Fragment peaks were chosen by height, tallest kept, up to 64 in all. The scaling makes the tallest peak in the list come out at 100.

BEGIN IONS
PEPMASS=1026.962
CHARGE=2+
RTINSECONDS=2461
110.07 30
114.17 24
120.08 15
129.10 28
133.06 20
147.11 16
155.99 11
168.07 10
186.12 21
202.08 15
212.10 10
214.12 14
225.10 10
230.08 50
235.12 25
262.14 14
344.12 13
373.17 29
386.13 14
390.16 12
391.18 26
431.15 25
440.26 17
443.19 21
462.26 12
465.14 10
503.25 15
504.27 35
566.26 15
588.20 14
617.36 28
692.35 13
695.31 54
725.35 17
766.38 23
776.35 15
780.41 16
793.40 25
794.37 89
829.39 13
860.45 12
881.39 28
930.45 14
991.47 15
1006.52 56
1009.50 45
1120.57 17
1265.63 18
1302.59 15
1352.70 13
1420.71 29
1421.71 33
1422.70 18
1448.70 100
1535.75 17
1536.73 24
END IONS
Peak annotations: 129.10 y1-H2O | 147.11 y1 | 202.08 a2 | 230.08 b2 | 262.14 y2 | 344.12 b3 | 373.17 y3-H2O | 391.18 y3 | 431.15 b4 | 443.19 int(PSGSN) | 503.25 int(PEYL) | 504.27 y4 | 588.20 b6-NH3 | 617.36 y5 | 780.41 y6 | 1006.52 y8 | 1120.57 y9 | 1448.70 y13 | 1535.75 y14
Rank 1: DNNSSSPSGSNPEYLIEDK, high
Calculated monoisotopic mass: 2051.8920 Da
Backbone bonds with an ion: 13 of 18
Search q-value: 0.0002

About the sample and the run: This one is from Saccharomyces cerevisiae. Recorded for this sample: material: mitochondria; genotype: fmp40 deletion; method: Orbitrap Exploris 480, DDA positive mode. The digest was prepared with trypsin. Precursor fragmentation: HCD.